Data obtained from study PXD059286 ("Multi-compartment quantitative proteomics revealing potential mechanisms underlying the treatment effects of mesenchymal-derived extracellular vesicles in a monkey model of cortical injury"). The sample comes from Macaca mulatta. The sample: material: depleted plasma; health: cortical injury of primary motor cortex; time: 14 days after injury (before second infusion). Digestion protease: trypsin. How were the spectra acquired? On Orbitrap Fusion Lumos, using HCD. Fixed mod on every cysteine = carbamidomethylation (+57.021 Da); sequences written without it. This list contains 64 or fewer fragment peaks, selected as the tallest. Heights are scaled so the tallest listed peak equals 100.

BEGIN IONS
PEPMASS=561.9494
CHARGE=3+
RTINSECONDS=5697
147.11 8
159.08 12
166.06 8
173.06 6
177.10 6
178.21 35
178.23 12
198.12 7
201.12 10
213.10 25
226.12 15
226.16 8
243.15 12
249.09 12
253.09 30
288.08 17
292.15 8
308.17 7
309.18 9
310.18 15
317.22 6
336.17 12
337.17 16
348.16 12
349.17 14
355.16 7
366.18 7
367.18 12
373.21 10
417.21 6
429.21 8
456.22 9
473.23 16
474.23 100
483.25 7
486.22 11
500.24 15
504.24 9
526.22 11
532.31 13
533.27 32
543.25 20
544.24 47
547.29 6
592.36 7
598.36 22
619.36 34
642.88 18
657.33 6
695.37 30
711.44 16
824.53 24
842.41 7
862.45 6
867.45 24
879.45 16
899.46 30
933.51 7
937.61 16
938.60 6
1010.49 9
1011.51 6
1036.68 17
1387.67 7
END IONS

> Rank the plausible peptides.
DATQQLQGFYSQVAK, 0.99

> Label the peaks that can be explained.
544.24 -> b5, 899.46 -> y8, 695.37 -> y6, 532.31 -> y5, 159.08 -> a2, 526.22 -> b5-H2O, 201.12 -> y2-NH3, 1010.49 -> y9-NH3, 147.11 -> y1, 842.41 -> b8, 657.33 -> b6, 317.22 -> y3

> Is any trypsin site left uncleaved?
Zero missed sites.

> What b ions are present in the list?
b5, b6 and b8.

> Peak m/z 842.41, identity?
Ion: b8. m/z: 842.41. Corresponds to the first 8 residues (DATQQLQG), charge 1+.

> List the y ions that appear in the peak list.
y1, y3, y5, y6 and y8.